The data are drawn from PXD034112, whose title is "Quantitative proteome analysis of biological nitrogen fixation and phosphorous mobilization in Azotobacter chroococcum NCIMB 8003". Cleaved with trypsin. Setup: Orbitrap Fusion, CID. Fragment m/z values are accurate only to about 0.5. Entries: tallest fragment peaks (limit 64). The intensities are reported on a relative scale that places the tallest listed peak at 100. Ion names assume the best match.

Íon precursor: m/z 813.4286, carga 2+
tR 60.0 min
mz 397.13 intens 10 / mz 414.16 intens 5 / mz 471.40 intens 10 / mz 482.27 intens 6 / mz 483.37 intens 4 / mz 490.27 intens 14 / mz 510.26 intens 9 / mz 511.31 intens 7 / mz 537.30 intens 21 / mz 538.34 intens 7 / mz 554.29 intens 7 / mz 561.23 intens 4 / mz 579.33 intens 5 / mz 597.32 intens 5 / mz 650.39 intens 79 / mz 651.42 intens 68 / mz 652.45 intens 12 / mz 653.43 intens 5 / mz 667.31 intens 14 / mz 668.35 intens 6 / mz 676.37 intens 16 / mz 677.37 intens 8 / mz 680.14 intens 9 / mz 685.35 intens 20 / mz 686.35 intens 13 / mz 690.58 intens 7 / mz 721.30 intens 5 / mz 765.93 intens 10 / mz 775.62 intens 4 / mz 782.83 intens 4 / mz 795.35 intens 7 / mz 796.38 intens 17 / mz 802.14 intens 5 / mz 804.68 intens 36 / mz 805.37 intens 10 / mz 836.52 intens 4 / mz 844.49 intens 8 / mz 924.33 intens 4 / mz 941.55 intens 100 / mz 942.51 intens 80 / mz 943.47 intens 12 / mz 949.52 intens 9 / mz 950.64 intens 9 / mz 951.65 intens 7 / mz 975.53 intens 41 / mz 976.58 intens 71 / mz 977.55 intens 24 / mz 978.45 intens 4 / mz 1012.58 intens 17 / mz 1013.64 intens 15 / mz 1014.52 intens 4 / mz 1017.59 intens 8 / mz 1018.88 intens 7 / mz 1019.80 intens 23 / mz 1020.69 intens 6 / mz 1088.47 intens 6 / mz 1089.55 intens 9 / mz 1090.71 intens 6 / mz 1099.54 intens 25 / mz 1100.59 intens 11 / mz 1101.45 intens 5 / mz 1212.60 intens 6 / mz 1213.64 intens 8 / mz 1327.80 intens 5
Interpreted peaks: 490.27: y4; 844.49: y8; 941.55: y9 +P; 471.40: y9^2; 1012.58: y10 +A; 1099.54: y11 +S; 1212.60: y12 +L; 1327.80: y13 +D; 414.16: b4; 685.35: b7 +LSA; 397.13: b4-NH3; 510.26: b5-NH3; 597.32: b6-NH3; 667.31: b7-H2O; 804.68: precursor-H2O^2; 805.37: precursor-NH3^2; 1100.59: y11 iso1
Leading candidate: QGIDLSAPPGAEPAFR
How sure: confident
Also possible: none
Matched intensity: 30%; Bond coverage: 7 of 15; Order not fixed by the main ion series: Q1-I3, P9-E12, P13-R16